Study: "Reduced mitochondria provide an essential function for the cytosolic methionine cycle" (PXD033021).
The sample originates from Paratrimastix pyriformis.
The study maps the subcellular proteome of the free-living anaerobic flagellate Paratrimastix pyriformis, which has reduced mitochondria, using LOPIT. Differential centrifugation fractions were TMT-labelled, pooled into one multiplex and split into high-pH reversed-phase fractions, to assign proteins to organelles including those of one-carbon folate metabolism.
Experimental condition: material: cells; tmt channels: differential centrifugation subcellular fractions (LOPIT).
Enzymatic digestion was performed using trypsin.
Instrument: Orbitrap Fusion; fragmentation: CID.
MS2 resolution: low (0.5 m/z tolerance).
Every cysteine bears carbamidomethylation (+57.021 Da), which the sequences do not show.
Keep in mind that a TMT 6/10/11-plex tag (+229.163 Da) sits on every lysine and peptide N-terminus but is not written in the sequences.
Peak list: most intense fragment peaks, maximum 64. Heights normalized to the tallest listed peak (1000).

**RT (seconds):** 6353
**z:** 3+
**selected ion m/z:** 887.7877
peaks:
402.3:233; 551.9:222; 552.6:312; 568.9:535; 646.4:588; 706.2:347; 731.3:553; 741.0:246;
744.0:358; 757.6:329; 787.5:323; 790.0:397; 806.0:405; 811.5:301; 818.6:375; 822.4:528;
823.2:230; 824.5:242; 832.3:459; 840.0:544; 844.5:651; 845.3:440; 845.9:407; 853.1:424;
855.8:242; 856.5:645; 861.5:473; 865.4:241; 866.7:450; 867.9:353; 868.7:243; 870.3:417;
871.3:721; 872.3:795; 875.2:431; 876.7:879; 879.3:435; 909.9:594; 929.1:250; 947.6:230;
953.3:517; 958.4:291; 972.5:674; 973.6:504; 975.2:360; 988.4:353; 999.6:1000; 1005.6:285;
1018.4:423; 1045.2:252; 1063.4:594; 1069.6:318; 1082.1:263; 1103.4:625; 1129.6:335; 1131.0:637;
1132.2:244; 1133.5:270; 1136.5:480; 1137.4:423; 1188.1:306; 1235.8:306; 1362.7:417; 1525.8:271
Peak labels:
402.3: y3
871.3: y7
1136.5: y9
568.9: y9(2+)
845.9: y13(2+)
909.9: y14(2+)
1045.2: y17(2+)
731.3: b5
844.5: b6
972.5: b7
1362.7: b10
1525.8: b11
832.3: b12(2+)
953.3: b14(2+)
1131.0: b17(2+)
973.6: b7+i
1137.4: y9+i
Suggested sequence: ELTSAIQMMQYHQNQQVNIR
Posterior probability: 99%
PTMs: only the fixed ones
Formula: C110[13C]4H186N33[15N]O35S2
Precursor error: +1.8 ppm
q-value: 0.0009
Protein: Polypyrimidine tract-binding protein 3 (PAPYR_406, A0ABQ8UZY9)
Residues: 60-79
Taxon: Paratrimastix pyriformis
Cleavage: one end was not made by the enzyme